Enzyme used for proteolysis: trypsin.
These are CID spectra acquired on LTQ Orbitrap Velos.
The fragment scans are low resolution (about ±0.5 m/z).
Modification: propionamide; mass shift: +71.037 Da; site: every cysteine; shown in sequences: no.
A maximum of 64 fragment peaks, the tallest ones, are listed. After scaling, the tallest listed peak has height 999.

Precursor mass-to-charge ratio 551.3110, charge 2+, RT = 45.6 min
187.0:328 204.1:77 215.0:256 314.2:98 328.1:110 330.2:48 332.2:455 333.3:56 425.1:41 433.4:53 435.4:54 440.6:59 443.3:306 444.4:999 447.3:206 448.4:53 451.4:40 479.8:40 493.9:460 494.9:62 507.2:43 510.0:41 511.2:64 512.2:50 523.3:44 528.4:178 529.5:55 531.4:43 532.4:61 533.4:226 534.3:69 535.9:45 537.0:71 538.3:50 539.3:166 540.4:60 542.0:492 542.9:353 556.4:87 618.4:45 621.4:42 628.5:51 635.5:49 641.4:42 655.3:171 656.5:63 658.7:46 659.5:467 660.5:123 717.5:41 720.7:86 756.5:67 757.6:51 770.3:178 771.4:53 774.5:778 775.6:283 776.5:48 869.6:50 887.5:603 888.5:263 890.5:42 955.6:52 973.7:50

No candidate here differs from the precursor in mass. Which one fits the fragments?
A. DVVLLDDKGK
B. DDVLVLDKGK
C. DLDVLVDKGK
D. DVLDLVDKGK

The answer is DVLDLVDKGK, option D. b and y ions that find a matching peak: 12 for A, 11 for B, 11 for C and 16 for D.

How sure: secure, 99%
Fragment assignments:
| m/z | ion |
|---|---|
| 204.1 | y(2) |
| 332.2 | y(3) |
| 447.3 | y(4) |
| 659.5 | y(6) |
| 330.2 | y(6)++ |
| 774.5 | y(7) |
| 887.5 | y(8) |
| 444.4 | y(8)++ |
| 493.9 | y(9)++ |
| 215.0 | b(2) |
| 328.1 | b(3) |
| 443.3 | b(4) |
| 556.4 | b(5) |
| 655.3 | b(6) |
| 770.3 | b(7) |
| 955.6 | b(9) |
| 314.2 | y(3)-H2O |
| 641.4 | y(6)-H2O |
| 756.5 | y(7)-H2O |
| 869.6 | y(8)-H2O |
| 538.3 | b(5)-H2O |
| 539.3 | b(5)-NH3 |
| 187.0 | a(2) |
| 542.0 | p-H2O++ |
| 448.4 | y(4) isotope |
| 540.4 | b(5)-NH3 isotope |
| 656.5 | b(6) isotope |
| 660.5 | y(6) isotope |
| 771.4 | b(7) isotope |
| 775.6 | y(7) isotope |
| 888.5 | y(8) isotope |